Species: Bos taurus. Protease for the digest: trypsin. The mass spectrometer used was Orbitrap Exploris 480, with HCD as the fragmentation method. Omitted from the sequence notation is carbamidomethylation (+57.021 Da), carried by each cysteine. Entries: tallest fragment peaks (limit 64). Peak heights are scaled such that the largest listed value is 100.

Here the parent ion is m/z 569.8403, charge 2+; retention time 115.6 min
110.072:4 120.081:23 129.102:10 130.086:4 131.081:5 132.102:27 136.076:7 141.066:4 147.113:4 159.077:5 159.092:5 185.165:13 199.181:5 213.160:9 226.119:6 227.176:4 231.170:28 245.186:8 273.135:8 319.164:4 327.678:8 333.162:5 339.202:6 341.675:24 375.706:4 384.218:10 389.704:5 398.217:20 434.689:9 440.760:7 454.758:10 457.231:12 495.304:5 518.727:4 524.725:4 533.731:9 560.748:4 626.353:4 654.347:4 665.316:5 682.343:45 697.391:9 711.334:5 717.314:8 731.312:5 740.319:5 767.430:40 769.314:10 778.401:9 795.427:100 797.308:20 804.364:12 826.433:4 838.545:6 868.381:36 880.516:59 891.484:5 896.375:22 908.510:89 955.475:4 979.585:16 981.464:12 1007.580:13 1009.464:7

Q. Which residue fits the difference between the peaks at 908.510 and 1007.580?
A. Here the gap is 99.070, a match for valine (V) with its residue mass of 99.068.

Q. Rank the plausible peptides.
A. NWRPQLLVL
Reliability: 0.99

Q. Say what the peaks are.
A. y1 +L at 132.102; y2 +V at 231.170; y7 at 838.545; b3 +NWR at 457.231; b5 +PQ at 682.343; b5++ at 341.675; b6 +L at 795.427; b6++ at 398.217; b7 +L at 908.510; b7++ at 454.758; b8 +V at 1007.580; y2-H2O at 213.160; b5-NH3 at 665.316; b5-NH3++ at 333.162; b6-NH3 at 778.401; b6-NH3++ at 389.704; b7-NH3 at 891.484; a2 at 273.135; a5 at 654.347; a6 at 767.430; a7 at 880.516; a8 at 979.585; int LL-CO at 199.181; int PQ at 226.119; int LL at 227.176; int PQL at 339.202; int RPQL at 495.304; Imm-W at 159.092

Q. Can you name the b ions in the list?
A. b3, b5, b6, b7 and b8.

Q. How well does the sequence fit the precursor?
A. Theoretical m/z = 569.8402, thus error = +0.2 ppm.

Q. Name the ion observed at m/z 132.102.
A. The ion observed at m/z 132.102 is y1. It represents the last residue (L), charge 1+.